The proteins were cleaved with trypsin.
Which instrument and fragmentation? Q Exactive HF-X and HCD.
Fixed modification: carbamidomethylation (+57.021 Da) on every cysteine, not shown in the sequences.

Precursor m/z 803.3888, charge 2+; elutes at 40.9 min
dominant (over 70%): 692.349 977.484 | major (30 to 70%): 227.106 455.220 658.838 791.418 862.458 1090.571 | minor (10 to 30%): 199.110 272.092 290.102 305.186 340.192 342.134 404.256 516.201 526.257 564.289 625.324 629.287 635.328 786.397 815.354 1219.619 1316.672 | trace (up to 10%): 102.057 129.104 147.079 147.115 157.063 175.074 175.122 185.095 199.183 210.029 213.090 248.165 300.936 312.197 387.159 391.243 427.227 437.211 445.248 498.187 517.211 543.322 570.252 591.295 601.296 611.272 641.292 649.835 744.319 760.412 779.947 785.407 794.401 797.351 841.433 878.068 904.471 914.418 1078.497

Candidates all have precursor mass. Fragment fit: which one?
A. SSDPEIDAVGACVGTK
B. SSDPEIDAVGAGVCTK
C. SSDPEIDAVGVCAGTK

SSDPEIDAVGACVGTK, labeled A. Compare the matched b and y ions: 21 for A, 19 for B and 19 for C.

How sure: 99%
Marked peaks: 147.115 is y1 +K; 248.165 is y2 +T; 305.186 is y3 +G; 404.256 is y4 +V; 564.289 is y5 +C; 635.328 is y6 +A; 692.349 is y7 +G; 791.418 is y8 +V; 862.458 is y9 +A; 977.484 is y10 +D; 1090.571 is y11 +I; 1219.619 is y12 +E; 1316.672 is y13 +P; 658.838 is y13++; 175.074 is b2 +SS; 290.102 is b3 +D; 387.159 is b4 +P; 516.201 is b5 +E; 629.287 is b6 +I; 744.319 is b7 +D; 815.354 is b8 +A; 914.418 is b9 +V; 129.104 is y1-H2O; 649.835 is y13-H2O++; 157.063 is b2-H2O; 272.092 is b3-H2O; 498.187 is b5-H2O; 611.272 is b6-H2O; 147.079 is a2; 601.296 is a6; 185.095 is internal-DP-CO; 199.110 is internal-PE-CO; 213.090 is internal-DP; 227.106 is internal-PE; 340.192 is internal-PEI; 342.134 is internal-DPE; 455.220 is internal-DPEI; 526.257 is internal-PEIDA; 625.324 is internal-PEIDAV; 102.057 is immonium E